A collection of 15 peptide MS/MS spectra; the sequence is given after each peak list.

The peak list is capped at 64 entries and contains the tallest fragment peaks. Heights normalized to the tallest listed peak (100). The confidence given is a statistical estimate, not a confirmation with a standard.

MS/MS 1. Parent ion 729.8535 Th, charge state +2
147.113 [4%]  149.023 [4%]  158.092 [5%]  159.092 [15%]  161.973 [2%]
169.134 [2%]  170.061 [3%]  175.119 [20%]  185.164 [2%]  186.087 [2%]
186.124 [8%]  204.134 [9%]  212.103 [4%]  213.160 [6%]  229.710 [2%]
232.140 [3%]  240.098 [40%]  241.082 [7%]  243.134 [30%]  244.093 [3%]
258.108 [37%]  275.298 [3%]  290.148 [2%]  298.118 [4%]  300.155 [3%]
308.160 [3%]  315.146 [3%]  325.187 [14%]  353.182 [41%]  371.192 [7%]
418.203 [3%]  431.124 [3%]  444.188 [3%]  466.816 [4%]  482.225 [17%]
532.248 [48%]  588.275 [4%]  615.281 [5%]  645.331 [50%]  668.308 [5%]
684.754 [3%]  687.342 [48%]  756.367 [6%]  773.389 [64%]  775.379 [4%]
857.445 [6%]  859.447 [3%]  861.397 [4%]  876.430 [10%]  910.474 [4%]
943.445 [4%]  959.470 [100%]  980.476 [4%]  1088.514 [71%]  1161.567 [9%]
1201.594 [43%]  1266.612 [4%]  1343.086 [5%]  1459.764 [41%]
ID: EQLEWQLNQDR
Assignment confidence: 0.99
Mass error: +1.7 ppm | Protein's organism: Mus musculus
Ion assignments:
  959.470 y7
  1088.514 y8
  773.389 y6
  645.331 y5
  532.248 y4
  1201.594 y9
  353.182 b3-H2O
  240.098 b2-H2O
  258.108 b2
  243.134 internal LE
  175.119 y1
  482.225 b4-H2O
  159.092 immonium W
  241.082 b2-NH3
  371.192 b3
  756.367 y6-NH3
  668.308 b5-H2O
  158.092 y1-NH3
  418.203 y3
  444.188 internal EWQ
  244.093 internal QD
  315.146 internal WQ
  290.148 y2

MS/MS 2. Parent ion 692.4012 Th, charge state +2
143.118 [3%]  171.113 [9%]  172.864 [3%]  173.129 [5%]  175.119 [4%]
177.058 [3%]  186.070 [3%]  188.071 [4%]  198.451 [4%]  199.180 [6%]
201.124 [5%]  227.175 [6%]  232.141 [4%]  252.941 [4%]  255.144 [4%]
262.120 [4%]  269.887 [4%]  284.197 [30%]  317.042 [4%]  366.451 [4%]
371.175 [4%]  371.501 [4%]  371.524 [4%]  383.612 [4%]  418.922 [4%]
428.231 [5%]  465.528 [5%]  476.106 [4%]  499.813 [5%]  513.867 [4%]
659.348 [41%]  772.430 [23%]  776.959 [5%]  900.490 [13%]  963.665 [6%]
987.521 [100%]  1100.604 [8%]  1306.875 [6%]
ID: GLLISQIAQEVGR
Assignment confidence: 0.99
Mass error: -0.2 ppm
Ion assignments:
  987.521 y9
  659.348 y6
  284.197 b3
  772.430 y7
  900.490 y8
  171.113 b2
  1100.604 y10
  199.180 internal LL-CO
  227.175 internal LL
  173.129 internal IS-CO
  201.124 internal IS
  232.141 y2
  175.119 y1
  143.118 a2

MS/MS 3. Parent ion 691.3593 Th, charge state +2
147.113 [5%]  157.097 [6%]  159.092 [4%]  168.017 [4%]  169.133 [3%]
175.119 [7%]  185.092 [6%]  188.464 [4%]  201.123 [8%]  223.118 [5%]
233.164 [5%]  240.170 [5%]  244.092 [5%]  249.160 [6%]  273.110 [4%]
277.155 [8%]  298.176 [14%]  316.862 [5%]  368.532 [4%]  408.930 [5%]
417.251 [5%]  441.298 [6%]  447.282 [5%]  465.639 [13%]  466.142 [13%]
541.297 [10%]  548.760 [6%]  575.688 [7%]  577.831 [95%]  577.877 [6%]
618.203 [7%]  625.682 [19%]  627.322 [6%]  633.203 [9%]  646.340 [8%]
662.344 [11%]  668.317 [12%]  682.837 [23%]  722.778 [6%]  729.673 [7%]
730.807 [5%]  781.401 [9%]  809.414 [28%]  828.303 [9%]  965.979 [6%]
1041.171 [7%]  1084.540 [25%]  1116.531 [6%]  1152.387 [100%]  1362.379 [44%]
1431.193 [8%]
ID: SPLFQFAEISSR
Assignment confidence: 0.90
Mass error: +0.2 ppm | Protein's organism: Mus musculus
Ion assignments:
  809.414 y7
  1084.540 y9
  298.176 b3
  662.344 y6
  175.119 y1
  185.092 b2
  157.097 a2

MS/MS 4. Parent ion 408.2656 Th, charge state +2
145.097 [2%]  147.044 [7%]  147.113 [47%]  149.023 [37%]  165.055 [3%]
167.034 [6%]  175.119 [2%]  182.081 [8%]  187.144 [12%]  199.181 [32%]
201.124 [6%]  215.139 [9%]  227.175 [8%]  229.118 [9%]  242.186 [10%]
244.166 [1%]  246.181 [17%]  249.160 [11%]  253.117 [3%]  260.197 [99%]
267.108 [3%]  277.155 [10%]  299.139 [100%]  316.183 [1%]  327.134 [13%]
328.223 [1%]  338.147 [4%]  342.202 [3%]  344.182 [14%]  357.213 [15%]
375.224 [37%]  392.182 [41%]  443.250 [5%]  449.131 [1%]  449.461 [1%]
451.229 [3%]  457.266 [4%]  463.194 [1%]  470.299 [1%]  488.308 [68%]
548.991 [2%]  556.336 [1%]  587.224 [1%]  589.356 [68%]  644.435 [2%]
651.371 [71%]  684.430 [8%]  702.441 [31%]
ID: ILTIEVK
Assignment confidence: 0.85
Mass error: +0.3 ppm
Ion assignments:
  589.356 y5
  488.308 y4
  147.113 y1
  375.224 y3
  199.181 a2
  702.441 y6
  246.181 y2
  357.213 y3-H2O
  344.182 internal TIE
  227.175 b2
  684.430 y6-H2O
  443.250 internal TIEV
  457.266 internal LTIE
  342.202 internal IEV
  470.299 y4-H2O
  328.223 b3

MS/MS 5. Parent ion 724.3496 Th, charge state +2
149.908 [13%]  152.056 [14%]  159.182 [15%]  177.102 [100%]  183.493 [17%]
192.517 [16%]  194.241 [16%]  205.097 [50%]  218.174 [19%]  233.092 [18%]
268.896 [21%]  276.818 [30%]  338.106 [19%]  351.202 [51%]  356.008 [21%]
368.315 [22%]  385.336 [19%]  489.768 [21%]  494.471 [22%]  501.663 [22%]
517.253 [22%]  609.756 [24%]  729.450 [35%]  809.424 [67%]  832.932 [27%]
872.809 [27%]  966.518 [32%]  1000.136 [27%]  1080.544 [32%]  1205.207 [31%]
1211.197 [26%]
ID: GFYDGVMLVDGFK
Assignment confidence: 0.90
Mass error: -0.5 ppm | Protein's organism: Mus musculus
Ion assignments:
  177.102 a2
  809.424 y7
  351.202 y3
  205.097 b2
  1080.544 y10

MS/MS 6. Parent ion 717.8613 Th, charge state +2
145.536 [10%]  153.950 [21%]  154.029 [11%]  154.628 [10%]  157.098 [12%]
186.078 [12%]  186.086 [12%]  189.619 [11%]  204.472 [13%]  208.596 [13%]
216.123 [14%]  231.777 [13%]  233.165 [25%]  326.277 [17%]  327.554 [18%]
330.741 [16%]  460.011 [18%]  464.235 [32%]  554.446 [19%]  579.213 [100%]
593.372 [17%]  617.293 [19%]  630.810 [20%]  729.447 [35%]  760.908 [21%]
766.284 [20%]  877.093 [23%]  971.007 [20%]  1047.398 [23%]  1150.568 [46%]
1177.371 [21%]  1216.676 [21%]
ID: GVQTDM[+15.9949]PIITSEK
Assignment confidence: 0.90
Mass error: +0.6 ppm | Protein's organism: Mus musculus
Ion assignments:
  1150.568 y10
  464.235 y4
  630.810 y11-H2O^2
  157.098 b2

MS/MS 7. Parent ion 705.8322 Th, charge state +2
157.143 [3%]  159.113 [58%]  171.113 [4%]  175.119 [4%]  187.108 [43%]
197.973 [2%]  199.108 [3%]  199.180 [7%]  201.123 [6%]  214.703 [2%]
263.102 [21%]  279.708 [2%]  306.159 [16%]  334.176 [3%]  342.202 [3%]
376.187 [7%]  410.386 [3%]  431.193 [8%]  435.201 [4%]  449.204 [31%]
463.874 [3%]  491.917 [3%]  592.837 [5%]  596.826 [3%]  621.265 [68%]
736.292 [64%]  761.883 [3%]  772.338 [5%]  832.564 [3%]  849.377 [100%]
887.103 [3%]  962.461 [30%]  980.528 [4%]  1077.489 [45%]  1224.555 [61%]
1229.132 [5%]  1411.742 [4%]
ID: SVFDILDGEEMR
Assignment confidence: 0.99
Mass error: +0.1 ppm
Ion assignments:
  849.377 y7
  621.265 y5
  736.292 y6
  1224.555 y10
  159.113 a2
  1077.489 y9
  187.108 b2
  449.204 b4
  962.461 y8
  263.102 internal FD
  306.159 y2
  431.193 b4-H2O
  376.187 internal FDI
  435.201 y3
  175.119 y1
  334.176 b3
  342.202 internal DIL

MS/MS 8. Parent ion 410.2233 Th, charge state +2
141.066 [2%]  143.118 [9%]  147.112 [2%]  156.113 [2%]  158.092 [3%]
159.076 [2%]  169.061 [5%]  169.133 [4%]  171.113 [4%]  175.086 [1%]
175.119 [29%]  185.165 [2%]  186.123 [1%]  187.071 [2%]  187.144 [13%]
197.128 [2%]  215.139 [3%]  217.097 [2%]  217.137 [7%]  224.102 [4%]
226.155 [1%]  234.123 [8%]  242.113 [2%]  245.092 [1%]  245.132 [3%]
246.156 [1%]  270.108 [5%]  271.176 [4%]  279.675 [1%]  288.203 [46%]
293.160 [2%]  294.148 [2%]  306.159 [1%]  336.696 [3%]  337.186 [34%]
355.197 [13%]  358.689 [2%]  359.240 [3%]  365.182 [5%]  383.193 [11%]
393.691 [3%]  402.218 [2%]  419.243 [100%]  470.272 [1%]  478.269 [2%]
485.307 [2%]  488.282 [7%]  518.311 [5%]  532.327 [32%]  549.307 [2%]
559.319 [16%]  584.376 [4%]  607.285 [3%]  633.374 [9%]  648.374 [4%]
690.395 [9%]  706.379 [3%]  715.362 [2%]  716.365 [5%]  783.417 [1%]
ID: EGTLMIR
Assignment confidence: 0.99
Mass error: +0.0 ppm | Protein's organism: Mus musculus
Ion assignments:
  419.243 y3
  288.203 y2
  337.186 y6-NH3^2
  532.327 y4
  175.119 y1
  187.144 internal TL-CO
  383.193 b4-H2O
  690.395 y6
  633.374 y5
  217.137 internal LM-CO
  169.061 b2-H2O
  270.108 b3-H2O
  271.176 y2-NH3
  215.139 internal TL
  245.132 internal LM
  158.092 y1-NH3
  336.696 y6-H2O^2
  402.218 y3-NH3
  187.071 b2
  197.128 internal TL-H2O
  159.076 a2

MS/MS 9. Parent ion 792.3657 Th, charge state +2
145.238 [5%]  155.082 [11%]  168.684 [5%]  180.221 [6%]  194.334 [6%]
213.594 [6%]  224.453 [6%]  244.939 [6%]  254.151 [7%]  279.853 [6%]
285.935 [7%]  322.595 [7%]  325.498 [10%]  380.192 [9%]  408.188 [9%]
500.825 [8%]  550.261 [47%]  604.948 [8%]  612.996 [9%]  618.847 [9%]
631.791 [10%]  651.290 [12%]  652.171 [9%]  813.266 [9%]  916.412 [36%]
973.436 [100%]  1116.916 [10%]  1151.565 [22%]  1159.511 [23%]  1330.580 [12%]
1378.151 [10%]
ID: GPVGNWGPPGDYPDR
Assignment confidence: 0.90
Mass error: +0.2 ppm | Protein's organism: Mus musculus
Ion assignments:
  973.436 y9
  550.261 y4
  916.412 y8
  1159.511 y10
  651.290 b7-NH3
  1330.580 y12
  155.082 b2
  408.188 b5-NH3
  254.151 b3

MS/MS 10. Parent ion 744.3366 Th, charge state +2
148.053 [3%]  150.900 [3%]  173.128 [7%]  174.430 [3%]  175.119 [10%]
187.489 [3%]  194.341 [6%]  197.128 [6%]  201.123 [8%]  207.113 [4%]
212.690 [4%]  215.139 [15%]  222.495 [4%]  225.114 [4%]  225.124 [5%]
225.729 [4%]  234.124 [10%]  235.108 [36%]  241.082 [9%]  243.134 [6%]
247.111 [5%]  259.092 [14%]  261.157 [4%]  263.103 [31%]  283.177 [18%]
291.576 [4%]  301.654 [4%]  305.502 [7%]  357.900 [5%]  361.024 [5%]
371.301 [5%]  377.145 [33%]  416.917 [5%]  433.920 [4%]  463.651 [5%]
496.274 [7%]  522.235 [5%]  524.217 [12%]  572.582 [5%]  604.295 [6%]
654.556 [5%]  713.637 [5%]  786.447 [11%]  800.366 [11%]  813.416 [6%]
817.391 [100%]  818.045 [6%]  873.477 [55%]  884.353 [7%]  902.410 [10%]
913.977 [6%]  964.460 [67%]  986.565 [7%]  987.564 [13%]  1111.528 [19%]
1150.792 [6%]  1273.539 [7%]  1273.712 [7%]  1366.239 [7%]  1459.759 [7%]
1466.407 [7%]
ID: DFNFFGQNQNTR
Assignment confidence: 0.90
Mass error: -0.2 ppm | Protein's organism: Mus musculus
Ion assignments:
  817.391 y7
  964.460 y8
  235.108 a2
  377.145 b3
  263.103 b2
  1111.528 y9
  524.217 b4
  800.366 y7-NH3
  175.119 y1

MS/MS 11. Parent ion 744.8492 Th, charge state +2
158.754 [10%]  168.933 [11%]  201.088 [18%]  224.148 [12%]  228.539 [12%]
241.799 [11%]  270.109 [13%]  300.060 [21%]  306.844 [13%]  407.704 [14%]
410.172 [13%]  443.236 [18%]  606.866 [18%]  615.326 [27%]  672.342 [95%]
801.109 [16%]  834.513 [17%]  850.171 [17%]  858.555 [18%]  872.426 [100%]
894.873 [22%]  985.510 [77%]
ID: AESSELEAGTAGNPR
Assignment confidence: 0.90
Mass error: -0.9 ppm | Protein's organism: Mus musculus
Ion assignments:
  872.426 y9
  672.342 y7
  985.510 y10
  615.326 y6
  443.236 y4
  201.088 b2
  270.109 b3-H2O

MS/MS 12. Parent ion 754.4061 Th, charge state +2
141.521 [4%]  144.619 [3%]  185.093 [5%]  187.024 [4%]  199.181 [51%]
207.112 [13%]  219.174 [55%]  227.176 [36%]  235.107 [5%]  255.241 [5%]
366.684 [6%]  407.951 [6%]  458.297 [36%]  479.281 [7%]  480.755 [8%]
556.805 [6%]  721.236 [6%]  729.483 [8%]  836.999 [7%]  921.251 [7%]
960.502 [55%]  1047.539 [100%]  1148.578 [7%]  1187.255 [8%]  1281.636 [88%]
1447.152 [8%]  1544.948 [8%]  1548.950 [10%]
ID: LLSFSPEEFPTLK
Assignment confidence: 0.90
Mass error: +0.4 ppm | Protein's organism: Mus musculus
Ion assignments:
  1047.539 y9
  1281.636 y11
  960.502 y8
  199.181 a2
  227.176 b2
  458.297 y4
  207.112 internal SF-CO
  480.755 y8^2
  235.107 internal SF
  185.093 internal SP

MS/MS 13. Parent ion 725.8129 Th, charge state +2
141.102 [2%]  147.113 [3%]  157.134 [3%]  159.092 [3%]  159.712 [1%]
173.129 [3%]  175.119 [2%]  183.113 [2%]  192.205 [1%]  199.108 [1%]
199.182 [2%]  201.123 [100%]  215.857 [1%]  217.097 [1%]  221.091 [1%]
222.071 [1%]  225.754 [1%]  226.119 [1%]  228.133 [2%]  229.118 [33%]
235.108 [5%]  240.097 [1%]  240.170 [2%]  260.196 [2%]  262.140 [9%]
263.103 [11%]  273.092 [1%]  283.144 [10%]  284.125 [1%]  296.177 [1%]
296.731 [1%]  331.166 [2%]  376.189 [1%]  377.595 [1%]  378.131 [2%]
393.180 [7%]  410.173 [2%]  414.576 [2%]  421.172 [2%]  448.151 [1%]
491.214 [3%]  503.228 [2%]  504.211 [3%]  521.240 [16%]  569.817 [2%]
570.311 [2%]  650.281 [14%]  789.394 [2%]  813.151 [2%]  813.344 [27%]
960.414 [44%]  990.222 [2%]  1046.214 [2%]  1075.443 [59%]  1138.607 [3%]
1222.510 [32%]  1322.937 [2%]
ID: DLFDFYEQMDK
Assignment confidence: 0.99
Mass error: -0.7 ppm | Protein's organism: Mus musculus
Ion assignments:
  201.123 a2
  1075.443 y8
  960.414 y7
  229.118 b2
  1222.510 y9
  813.344 y6
  521.240 y4
  650.281 y5
  263.103 internal FD
  262.140 y2
  393.180 y3
  235.108 internal FD-CO
  147.113 y1
  504.211 y4-NH3
  491.214 b4
  410.173 internal FDF
  421.172 internal YEQ
  503.228 y4-H2O
  376.189 b3

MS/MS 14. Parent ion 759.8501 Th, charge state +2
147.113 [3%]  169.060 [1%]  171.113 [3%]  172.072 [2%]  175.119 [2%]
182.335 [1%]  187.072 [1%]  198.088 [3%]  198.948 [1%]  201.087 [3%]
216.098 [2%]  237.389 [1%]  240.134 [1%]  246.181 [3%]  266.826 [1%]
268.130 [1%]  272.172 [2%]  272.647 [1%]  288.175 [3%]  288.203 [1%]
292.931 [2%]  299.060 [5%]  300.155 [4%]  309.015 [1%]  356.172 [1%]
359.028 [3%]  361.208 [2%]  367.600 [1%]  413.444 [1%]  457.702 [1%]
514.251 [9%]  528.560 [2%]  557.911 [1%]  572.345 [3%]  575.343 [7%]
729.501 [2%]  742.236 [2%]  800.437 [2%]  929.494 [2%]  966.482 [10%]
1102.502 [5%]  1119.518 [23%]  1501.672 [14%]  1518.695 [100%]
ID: NGLDQGDEDFRPR
Assignment confidence: 0.90
Mass error: -0.2 ppm
Ion assignments:
  1518.695 precursor
  1119.518 y9
  575.343 y4
  1102.502 y9-NH3
  175.119 y1
  272.172 y2
  172.072 b2
  268.130 b3-NH3

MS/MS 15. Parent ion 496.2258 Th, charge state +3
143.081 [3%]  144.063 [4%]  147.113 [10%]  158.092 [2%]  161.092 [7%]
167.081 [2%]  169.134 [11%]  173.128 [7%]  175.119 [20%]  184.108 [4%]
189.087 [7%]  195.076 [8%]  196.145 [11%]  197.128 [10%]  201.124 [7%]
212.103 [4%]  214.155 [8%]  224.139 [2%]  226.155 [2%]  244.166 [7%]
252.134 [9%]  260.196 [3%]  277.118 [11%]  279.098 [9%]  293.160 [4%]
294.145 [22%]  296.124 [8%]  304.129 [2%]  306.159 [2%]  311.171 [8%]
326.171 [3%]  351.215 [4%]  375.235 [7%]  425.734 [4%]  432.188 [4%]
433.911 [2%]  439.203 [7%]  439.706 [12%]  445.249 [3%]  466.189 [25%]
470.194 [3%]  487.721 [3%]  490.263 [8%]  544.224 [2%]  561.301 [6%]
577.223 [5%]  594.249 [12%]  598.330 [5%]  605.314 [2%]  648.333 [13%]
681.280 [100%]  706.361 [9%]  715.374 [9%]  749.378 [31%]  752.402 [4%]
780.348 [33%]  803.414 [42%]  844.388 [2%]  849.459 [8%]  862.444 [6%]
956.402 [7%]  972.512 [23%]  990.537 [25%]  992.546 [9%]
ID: GLQTQNSDWYM[+15.9949]K
Assignment confidence: 0.90
Mass error: -0.2 ppm
Ion assignments:
  294.145 y2
  277.118 y2-NH3
  147.113 y1
  439.203 y3-H2O
  844.388 b8
  544.224 y8^2

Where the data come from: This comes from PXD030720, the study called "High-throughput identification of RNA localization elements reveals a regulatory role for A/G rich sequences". The sample is from Mus musculus. Protein digestion was performed with trypsin. Mass spectrometer used: Q Exactive HF. Multiply charged fragments may be listed at their singly charged m/z, since the data were charge-deconvoluted.